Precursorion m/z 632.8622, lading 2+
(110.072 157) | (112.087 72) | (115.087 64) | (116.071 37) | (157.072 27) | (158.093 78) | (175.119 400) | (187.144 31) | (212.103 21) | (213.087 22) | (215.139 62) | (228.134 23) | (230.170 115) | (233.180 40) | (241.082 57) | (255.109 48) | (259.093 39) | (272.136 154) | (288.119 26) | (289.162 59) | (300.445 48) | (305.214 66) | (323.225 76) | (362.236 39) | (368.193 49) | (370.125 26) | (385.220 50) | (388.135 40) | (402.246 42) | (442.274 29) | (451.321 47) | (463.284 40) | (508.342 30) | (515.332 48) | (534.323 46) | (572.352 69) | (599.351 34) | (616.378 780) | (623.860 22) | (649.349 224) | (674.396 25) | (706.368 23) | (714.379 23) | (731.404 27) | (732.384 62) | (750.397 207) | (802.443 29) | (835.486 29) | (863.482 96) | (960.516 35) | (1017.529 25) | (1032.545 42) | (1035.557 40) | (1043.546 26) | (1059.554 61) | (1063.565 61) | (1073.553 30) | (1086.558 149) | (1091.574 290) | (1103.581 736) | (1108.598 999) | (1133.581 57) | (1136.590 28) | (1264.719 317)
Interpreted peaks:
- 175.119: y1
- 289.162: y2
- 402.246: y3
- 515.332: y4
- 616.378: y5
- 731.404: y6
- 802.443: y7
- 362.236: b1
- 463.284: b2
- 534.323: b3
- 649.349: b4
- 750.397: b5
- 863.482: b6
- 158.093: y1-17
- 272.136: y2-17
- 385.220: y3-17
- 599.351: y5-17
- 714.379: y6-17
- 732.384: b5-18
- 835.486: a6
- 623.860: precursor-18^2
- 1264.719: precursor
- 288.119: int TAD
- 112.087: imm R-17
- 305.214: tag ion
Ranked matches: {"[TMTpro]-GTADTLLNR": 0.99}
PTMs: a TMTpro tag on the N-terminus
Formula: C47[13C]7H94N14[15N]2O18
Explained intensity: 44%
Bond coverage: 8 of 8
From protein: Phosphatidylserine lipase ABHD16A (ABHD16A, O95870)
Protein positions: 191-199
Organism: Homo sapiens
Precursor neutral mass: 1263.710 Da
Residues whose order the peaks leave open: none

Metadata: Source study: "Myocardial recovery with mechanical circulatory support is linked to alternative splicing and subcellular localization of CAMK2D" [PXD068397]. Taxon: Homo sapiens. The proteins had been digested by trypsin. Spectra were acquired on Q Exactive HF-X. These are deconvoluted peaks, so an ion of higher charge, the precursor included, can appear at its 1+ m/z.